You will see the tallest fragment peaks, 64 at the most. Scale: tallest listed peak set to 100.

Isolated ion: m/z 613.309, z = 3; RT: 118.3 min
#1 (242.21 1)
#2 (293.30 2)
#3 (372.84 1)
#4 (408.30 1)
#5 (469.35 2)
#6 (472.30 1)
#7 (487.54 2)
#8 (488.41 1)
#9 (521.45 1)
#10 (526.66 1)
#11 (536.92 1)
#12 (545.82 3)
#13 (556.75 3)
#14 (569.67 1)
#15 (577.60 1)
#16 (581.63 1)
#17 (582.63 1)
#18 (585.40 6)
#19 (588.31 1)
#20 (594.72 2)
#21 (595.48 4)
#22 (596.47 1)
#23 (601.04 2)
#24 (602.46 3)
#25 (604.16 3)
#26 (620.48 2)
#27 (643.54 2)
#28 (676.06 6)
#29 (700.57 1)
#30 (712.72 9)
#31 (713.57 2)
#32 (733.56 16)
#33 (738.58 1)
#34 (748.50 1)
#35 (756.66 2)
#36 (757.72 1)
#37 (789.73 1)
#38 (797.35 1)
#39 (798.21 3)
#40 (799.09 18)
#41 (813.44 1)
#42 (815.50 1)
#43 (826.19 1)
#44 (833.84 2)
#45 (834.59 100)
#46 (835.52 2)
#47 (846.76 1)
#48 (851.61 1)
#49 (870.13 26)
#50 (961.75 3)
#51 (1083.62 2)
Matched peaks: 585.40 [y5+] | 545.82 [y9++] | 602.46 [y10++] | 733.56 [y12++] | 799.09 [y13++] | 834.59 [y14++] | 556.75 [y14+++] | 870.13 [y15++]
Top candidate: VAAMDFIFKDDPAELR
Chance of being right: 0.99
Modifications: none
Formula: C83H128N20O25S
Calculated monoisotopic mass: 1836.9080 Da
Intensity explained: 69%
Precursor neutral mass: 1836.905 Da
Order not fixed by the main ion series: D5-F6, F8-D11, P12-R16

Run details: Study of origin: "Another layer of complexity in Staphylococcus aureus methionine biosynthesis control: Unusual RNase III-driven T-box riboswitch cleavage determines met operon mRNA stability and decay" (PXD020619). The sample material stems from Staphylococcus aureus subsp. aureus str. Newman. Digestion enzyme: trypsin. The fragmentation method was CID. Fragment m/z values are accurate only to about 0.5.